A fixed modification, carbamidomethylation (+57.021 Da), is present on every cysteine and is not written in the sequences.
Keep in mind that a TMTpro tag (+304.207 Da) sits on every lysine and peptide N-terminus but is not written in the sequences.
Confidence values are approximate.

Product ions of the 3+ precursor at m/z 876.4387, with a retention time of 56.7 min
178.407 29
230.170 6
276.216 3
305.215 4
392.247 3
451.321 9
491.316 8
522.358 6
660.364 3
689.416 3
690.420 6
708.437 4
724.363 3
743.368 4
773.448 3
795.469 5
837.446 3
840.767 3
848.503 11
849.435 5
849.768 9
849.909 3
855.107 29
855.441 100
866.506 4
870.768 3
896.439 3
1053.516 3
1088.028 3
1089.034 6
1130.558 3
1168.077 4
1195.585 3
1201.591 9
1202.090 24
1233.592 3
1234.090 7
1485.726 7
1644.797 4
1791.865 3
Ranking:
  M[+15.9949]ASNIFGTPEENQASWAK, carrying a sodium ion in place of a proton (+21.982 Da) at an undetermined site (confidence 40%)
  none of these (confidence 60%)
Observed mass: 2626.294 Da
Fragment matches:
mz,ion
855.11,parent-CH4SO^3+
848.50,y5-H2O
451.32,y1
1485.73,y10
522.36,y2
795.47,y4
708.44,y3
743.37,y10^2+
866.51,y5
305.22,whole tag
773.45,b5-CH4SO
870.77,parent-NH3^3+
724.36,b4
837.45,b5
660.36,b4-CH4SO

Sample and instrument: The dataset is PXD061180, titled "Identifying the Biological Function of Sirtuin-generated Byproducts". The sample is from Homo sapiens. Sample details: strain: HCT116; material: cell lysate; extract: soluble fraction after 48-58 °C heat gradient; multiplexed treatments: water control, O-acetyl-ADP-ribose, ADP-ribose, nicotinamide, NAD, AMP (1 mM each). The protease here was trypsin. Mass spectrometer: Orbitrap Fusion Lumos. Fragmentation method: HCD.